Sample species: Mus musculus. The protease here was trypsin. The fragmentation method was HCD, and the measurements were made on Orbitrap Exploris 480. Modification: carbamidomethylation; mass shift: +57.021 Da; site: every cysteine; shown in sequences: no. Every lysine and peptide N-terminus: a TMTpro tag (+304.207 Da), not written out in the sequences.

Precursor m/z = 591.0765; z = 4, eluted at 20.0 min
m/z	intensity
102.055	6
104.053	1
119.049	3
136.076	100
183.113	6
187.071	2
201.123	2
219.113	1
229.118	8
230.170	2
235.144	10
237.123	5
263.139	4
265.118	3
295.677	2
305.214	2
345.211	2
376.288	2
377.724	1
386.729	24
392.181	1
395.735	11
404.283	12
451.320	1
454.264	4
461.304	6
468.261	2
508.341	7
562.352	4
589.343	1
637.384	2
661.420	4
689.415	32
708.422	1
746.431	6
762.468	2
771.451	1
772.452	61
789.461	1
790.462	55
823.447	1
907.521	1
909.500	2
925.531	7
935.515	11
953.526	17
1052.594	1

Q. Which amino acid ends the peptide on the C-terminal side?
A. It is lysine (K).

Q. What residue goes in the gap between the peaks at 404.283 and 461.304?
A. Delta = 57.021; match: glycine (G) (residue mass 57.021).

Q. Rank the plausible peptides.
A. VGEVTYVELLMDAEGK
Chance of being right: 0.99

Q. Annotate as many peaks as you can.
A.
immonium E: 102.055
immonium M: 104.053
immonium Y: 136.076
VT-H2O internal: 183.113
GE internal: 187.071
VT internal: 201.123
EV internal: 229.118
YV-CO internal: 235.144
TY-CO internal: 237.123
YV internal: 263.139
TY internal: 265.118
tag ion: 305.214
a1: 376.288
YVE internal: 392.181
b1: 404.283
y1: 451.320
b2: 461.304
y2: 508.341
a3: 562.352
y3: 637.384
a4: 661.420
b4: 689.415
y4: 708.422
a5: 762.468
b5-H2O: 772.452
b5: 790.462
y5: 823.447
a6: 925.531
b6-H2O: 935.515
b6: 953.526
b7: 1052.594

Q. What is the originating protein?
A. Heterogeneous nuclear ribonucleoprotein M (Hnrnpm, Q9D0E1), residues 94 to 109.